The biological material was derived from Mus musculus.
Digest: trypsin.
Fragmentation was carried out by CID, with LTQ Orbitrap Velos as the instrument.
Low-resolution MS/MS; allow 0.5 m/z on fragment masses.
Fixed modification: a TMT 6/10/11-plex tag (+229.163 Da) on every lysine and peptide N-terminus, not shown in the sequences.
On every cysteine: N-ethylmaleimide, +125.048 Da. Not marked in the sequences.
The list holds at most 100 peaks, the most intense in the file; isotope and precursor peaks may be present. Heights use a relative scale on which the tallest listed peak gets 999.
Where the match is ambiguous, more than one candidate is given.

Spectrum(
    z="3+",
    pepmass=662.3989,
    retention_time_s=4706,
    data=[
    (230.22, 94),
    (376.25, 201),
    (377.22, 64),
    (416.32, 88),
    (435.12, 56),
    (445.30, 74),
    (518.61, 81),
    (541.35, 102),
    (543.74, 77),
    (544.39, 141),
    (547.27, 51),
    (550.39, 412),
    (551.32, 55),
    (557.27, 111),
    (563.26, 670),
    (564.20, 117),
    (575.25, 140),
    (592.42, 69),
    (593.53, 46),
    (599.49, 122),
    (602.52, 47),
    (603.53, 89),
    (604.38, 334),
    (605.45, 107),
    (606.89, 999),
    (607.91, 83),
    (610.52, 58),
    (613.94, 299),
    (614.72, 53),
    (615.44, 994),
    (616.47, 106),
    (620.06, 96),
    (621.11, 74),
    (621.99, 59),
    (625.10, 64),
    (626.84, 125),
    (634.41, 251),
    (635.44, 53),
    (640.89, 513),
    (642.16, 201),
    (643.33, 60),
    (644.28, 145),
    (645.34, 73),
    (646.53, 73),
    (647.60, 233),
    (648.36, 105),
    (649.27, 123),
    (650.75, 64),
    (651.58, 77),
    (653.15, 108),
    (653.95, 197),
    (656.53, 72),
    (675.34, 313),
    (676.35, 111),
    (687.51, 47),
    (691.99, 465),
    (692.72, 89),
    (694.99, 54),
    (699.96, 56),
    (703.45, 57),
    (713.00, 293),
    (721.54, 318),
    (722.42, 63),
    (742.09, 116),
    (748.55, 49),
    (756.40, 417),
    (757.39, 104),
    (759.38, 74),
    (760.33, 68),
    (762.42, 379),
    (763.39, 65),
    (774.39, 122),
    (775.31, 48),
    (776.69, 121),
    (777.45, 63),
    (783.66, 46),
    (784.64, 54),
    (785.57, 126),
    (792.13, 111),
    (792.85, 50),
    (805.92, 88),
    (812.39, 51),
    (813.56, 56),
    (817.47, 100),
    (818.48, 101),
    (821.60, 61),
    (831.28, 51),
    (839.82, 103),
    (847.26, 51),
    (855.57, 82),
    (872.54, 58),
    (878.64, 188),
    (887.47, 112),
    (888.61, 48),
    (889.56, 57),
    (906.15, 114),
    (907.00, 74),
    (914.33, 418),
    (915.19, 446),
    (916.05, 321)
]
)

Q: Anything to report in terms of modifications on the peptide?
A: No reportable modification.

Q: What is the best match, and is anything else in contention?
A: WQPDKLVVVWTR - near certain, 99%

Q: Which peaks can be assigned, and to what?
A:
mz,ion
416.32,b1
544.39,b2
613.94,b6++
615.44,y8++
721.54,y10++
756.40,b4
757.39,b4 iso1
759.38,y6
762.42,b9++
785.57,y11++
872.54,y7
906.15,b11++